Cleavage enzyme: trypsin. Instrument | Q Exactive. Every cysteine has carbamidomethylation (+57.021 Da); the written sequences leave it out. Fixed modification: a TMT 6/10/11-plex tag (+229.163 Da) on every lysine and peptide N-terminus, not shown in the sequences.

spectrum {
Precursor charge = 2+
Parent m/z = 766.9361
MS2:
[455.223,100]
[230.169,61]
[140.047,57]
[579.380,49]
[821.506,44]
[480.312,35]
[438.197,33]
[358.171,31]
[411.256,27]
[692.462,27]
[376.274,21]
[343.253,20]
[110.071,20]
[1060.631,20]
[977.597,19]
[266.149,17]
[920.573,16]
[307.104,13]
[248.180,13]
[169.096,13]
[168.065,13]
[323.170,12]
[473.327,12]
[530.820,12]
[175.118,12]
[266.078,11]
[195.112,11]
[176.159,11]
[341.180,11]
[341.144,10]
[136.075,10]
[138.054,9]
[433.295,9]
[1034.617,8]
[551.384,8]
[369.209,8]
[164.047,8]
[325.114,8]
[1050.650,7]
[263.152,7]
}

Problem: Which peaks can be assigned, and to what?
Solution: 358.171 is y4, 455.223 is y5 +P, 343.253 is b1 +L, 480.312 is b2 +H, 579.380 is b3 +V, 692.462 is b4 +I, 821.506 is b5 +E, 920.573 is b6 +V, 977.597 is b7 +G, 341.144 is y4-NH3, 438.197 is y5-NH3, 1060.631 is b8-H2O, 530.820 is b8-H2O^2, 551.384 is a3, 169.096 is int. PA, 195.112 is int. PP, 266.149 is int. PPA, 323.170 is int. PPAG, 110.071 is immonium H, 230.169 is tag ion

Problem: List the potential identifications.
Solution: LHVIEVGTPPAGN, 99%

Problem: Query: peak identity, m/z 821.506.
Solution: It is b5 at m/z 821.506: the first 5 residues (LHVIE), charge 1+.

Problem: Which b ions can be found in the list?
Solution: b1, b2, b3, b4, b5, b6 and b7.